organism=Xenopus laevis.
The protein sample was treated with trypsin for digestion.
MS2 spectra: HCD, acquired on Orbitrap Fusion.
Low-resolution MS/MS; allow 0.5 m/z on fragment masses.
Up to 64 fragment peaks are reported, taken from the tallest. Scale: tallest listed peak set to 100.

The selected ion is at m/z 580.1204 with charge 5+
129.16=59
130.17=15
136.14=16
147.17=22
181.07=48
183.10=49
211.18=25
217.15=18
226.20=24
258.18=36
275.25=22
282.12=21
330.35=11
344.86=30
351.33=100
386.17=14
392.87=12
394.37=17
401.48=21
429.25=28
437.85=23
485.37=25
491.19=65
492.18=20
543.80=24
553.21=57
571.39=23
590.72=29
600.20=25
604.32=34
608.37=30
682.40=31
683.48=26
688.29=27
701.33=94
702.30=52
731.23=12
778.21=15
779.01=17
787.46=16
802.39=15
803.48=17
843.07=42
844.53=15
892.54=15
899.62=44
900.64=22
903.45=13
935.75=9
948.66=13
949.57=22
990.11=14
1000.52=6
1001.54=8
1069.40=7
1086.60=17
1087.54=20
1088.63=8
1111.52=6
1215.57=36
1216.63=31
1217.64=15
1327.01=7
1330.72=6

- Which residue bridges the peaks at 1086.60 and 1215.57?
  A gap of 128.97 fits glutamate (E), residue mass 129.04.

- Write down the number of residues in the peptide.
  26 residues in total.

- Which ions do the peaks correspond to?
  147.17 y1; 275.25 y2; 491.19 y4; 604.32 y5; 701.33 y6; 351.33 y6^2; 802.39 y7; 903.45 y8; 1000.52 y9; 226.20 b2; 688.29 b6; 344.86 b6^2; 787.46 b7; 394.37 b7^2; 437.85 b8^2; 1086.60 b10; 543.80 b10^2; 1215.57 b11; 608.37 b11^2; 843.07 b15^2; 899.62 b16^2; 600.20 b16^3; 386.17 y3-18; 1327.01 y24-18^2; 492.18 y4 M+1; 702.30 y6 M+1; 1216.63 b11 M+1

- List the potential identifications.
  KPLPDHVSIVEPKDEIVPTTPISEQK
Confidence: confident, 99%

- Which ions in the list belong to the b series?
  b2, b6, b7, b8, b10, b11, b15 and b16.

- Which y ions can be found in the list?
  y1, y2, y4, y5, y6, y7, y8 and y9.